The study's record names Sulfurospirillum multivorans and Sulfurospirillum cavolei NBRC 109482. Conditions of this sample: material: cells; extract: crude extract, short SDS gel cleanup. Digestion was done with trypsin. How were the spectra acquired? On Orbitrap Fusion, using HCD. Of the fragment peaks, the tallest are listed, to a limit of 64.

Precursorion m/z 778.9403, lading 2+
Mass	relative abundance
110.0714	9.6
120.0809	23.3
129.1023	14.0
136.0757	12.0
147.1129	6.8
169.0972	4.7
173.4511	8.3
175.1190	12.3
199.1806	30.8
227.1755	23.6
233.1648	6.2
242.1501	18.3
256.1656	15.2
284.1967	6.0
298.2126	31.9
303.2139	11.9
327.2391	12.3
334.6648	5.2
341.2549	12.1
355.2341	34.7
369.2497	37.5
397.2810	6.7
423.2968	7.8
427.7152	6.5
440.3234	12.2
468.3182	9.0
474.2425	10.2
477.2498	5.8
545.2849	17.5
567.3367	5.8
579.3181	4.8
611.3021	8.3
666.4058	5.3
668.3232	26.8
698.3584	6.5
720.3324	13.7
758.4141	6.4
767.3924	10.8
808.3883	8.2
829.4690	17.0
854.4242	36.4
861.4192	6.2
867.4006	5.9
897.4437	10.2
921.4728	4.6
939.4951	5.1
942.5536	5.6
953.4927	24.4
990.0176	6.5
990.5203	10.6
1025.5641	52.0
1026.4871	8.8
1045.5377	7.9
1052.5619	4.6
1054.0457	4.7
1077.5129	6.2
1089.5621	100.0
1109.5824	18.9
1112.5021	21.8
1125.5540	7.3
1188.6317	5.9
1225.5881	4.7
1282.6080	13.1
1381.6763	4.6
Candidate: LLAAVPAINDM(+15.99)ATIK [very high]
Formula: C69H121N17O21S | Precursor mass error: +1.1 ppm | Share of listed intensity explained: 49% | Cleavages seen: 8 of 14 | Observed mass: 1555.866 Da
Labelled peaks: y10 = 1089.56, y10-CH4SO = 1025.56, b4 = 369.25, internal-LAAV = 355.23, b3 = 298.21, a2 = 199.18, b2 = 227.18, internal-AAV = 242.15, y10²⁺ = 545.28, internal-LAA = 256.17, y1-H2O = 129.10, a5 = 440.32, a4 = 341.25, b5 = 468.32, y7 = 808.39, y1 = 147.11, y11 = 1188.63, y5 = 579.32, y8 = 921.47
Likely co-fragmented peptide: GRDYIDFTSGIGVVSVGHGNQR (3+, m/z 778.73): y1 = 175.12, y4 = 474.24, y5 = 611.30, y6 = 668.32, b6 = 720.33, y7 = 767.39, y8 = 854.42, b7 = 867.40, y9 = 953.49, y10 = 1052.56, y11 = 1109.58, b10 = 1112.50, b11 = 1225.59, b12 = 1282.61, b13 = 1381.68